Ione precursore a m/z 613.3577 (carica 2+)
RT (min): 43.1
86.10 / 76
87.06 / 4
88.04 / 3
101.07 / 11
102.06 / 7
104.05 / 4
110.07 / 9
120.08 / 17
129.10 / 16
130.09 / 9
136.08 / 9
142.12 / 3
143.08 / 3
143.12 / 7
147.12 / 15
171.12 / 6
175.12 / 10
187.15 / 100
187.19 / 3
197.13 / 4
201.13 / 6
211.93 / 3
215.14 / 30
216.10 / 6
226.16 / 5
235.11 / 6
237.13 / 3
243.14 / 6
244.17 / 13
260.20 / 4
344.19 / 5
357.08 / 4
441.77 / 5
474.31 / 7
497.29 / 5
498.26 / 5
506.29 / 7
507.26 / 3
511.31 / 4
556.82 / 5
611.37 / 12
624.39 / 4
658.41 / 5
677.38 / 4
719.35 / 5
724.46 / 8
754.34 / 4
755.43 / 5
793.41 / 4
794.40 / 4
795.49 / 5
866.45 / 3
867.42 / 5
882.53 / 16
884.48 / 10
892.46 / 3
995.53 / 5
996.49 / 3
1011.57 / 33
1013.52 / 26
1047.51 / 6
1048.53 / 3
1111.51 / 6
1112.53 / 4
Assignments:
86.10 immonium L/I
102.06 immonium E
110.07 immonium H
175.12 y1
187.15 a2
197.13 b2-18
215.14 b2
243.14 int. IE
344.19 b3
441.77 y8^2
474.31 y4
497.29 y9-18^2
506.29 y9^2
611.37 y5
724.46 y6
795.49 y7
882.53 y8
1011.57 y9
Call: TIESAIHSVLR [99%]
Modified residues: none | Chemical formula: C53H92N16O17 | Calculated monoisotopic mass: 1224.6826 Da | Bonds covered: 7 of 10 | From protein: Isoform 4 of Inhibitor of nuclear factor kappa-B kinase-interacting protein (IKBIP, Q70UQ0-4) | Protein positions: 275-285 | Precursor neutral mass: 1224.701 Da | Termini: one end was not made by the enzyme | Order not fixed by the main ion series: T1-I2, S8-L10

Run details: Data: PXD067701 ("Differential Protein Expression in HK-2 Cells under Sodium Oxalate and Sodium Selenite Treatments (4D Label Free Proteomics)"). Organism: Homo sapiens. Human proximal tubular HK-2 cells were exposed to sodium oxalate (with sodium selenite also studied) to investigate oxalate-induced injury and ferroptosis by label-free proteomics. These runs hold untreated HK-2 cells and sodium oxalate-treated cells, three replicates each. Experimental condition: strain: HK-2; material: cells; treatment: sodium oxalate. Enzyme: trypsin. Run on Q Exactive, fragmented with HCD.